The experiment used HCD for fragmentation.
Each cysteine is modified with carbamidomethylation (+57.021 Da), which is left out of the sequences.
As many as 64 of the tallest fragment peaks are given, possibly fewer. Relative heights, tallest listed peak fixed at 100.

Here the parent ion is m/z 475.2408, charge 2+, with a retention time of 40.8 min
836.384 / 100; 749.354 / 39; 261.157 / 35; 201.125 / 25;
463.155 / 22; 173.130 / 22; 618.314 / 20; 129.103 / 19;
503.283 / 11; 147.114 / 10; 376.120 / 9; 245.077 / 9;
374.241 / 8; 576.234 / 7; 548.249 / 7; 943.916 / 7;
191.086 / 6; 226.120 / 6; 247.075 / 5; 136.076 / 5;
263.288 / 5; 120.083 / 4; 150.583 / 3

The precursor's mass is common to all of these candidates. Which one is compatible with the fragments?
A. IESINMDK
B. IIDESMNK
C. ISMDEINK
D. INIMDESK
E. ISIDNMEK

ISMDEINK, listed as C.

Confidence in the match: 0.98
Fragment annotation: y1-H2O = 129.10, y1 = 147.11, a2 = 173.13, b2 = 201.13, int DE = 245.08, int MD = 247.08, y2 = 261.16, y3 = 374.24, int MDE = 376.12, int SMDE = 463.16, y4 = 503.28, b5 = 576.23, y5 = 618.31, y6 = 749.35, y7 = 836.38